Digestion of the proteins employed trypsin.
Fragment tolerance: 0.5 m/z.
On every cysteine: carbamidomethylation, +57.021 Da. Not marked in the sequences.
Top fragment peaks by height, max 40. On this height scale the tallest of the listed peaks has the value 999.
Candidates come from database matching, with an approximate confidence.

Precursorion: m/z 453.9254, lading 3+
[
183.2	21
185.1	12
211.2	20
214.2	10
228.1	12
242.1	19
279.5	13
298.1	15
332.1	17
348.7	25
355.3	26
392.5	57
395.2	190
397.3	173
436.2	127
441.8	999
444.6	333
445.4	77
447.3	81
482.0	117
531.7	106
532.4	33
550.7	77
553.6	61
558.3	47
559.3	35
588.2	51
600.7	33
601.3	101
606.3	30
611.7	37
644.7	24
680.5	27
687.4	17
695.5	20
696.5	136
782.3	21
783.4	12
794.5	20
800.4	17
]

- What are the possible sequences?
  ASTGAIEHVPVIR[Label:13C(6)15N(4)]
Conf.: near certain, 99%
Lower-ranked matches: none close

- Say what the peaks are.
  397.3: y3+, 482.0: b10++, 531.7: b11++, 601.3: y11++